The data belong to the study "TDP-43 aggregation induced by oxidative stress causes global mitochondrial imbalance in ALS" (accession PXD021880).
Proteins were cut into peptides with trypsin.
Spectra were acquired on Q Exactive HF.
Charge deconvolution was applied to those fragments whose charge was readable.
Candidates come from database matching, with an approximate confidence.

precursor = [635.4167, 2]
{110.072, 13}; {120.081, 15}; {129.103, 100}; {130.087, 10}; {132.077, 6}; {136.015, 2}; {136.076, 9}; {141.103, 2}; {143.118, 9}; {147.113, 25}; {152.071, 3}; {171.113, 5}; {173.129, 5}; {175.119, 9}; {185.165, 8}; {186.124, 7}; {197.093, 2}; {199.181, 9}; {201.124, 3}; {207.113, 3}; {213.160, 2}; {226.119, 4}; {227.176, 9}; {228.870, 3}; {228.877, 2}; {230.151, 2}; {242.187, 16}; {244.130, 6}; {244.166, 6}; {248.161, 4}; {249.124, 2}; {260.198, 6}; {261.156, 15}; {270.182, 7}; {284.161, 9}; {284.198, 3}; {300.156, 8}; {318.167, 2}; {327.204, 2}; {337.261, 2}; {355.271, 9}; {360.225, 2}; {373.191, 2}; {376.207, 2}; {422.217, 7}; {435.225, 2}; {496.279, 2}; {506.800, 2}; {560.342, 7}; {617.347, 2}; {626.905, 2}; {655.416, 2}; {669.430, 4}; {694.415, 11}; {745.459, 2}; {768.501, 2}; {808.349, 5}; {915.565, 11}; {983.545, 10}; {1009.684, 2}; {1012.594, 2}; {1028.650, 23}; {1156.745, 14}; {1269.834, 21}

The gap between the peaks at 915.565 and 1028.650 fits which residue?
The spacing of 113.085 matches leucine or isoleucine (L/I), whose residue mass is 113.084.

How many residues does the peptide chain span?
Length: 11 residues.

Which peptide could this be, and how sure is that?
1) IKLGLK(cam)SLVNK [highly likely, 90%]

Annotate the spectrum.
* 129.103 = y(1)-H2O
* 130.087 = y(1)-NH3
* 147.113 = y(1)
* 242.187 = b(2)
* 244.130 = y(2)-NH3
* 261.156 = y(2)
* 284.198 = int. LGL
* 327.204 = int. LVN
* 337.261 = b(3)-H2O
* 355.271 = b(3)
* 360.225 = y(3)
* 560.342 = y(5)
* 626.905 = parent-NH3++
* 745.459 = y(6)
* 915.565 = y(8)
* 1009.684 = b(9)
* 1028.650 = y(9)
* 1156.745 = y(10)
* 1269.834 = parent

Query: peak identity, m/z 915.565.
The annotation at m/z 915.565 is y(8), which stands for the last 8 residues (GLKSLVNK), charge 1+.

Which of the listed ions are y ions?
y1, y2, y3, y5, y6, y8, y9 and y10.

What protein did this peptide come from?
Histone H1.1 (H1-1, P43275), residues 82 to 92.